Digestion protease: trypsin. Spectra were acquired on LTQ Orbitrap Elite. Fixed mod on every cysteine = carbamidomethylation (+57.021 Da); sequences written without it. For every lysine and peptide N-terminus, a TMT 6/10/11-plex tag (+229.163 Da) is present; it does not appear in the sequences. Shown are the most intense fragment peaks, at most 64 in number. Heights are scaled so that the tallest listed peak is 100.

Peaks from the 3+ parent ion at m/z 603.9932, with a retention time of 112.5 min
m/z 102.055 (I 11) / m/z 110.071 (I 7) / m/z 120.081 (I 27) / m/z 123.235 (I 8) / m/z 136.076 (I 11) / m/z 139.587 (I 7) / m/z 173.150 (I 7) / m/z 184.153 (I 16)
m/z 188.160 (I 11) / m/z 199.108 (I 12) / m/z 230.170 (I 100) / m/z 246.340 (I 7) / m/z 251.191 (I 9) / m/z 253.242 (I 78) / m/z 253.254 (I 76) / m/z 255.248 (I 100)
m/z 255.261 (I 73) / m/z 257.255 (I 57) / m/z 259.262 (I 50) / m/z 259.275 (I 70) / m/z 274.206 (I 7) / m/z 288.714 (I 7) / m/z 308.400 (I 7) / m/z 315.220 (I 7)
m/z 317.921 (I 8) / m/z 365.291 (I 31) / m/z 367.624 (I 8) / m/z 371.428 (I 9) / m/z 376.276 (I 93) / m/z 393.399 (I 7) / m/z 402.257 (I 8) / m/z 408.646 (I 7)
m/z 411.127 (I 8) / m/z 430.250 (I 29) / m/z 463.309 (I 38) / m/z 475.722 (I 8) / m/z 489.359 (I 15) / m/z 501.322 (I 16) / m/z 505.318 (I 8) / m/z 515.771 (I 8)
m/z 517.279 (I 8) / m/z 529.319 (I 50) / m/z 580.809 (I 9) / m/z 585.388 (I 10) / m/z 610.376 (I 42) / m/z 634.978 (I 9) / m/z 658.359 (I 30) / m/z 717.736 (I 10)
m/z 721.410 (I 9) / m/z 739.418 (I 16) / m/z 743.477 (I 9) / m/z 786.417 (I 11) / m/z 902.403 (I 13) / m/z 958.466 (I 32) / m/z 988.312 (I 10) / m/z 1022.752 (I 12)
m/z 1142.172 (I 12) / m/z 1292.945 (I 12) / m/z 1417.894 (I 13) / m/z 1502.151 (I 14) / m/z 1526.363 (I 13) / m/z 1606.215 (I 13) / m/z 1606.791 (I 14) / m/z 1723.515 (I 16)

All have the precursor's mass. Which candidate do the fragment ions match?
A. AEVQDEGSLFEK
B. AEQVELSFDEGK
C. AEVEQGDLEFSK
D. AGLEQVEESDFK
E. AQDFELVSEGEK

AEVEQGDLEFSK, option C. In terms of matched b and y ions, the counts are 5 for A, 3 for B, 9 for C, 1 for D and 2 for E.

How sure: 99%
Annotation: imm(E) = 102.055, imm(F) = 120.081, whole tag = 230.170, y1 = 376.276, a2 = 402.257, b2 = 430.250, y2 = 463.309, a3 = 501.322, b3 = 529.319, y3 = 610.376, b4 = 658.359, y4-H2O = 721.410, y4 = 739.418, b5 = 786.417, b7 = 958.466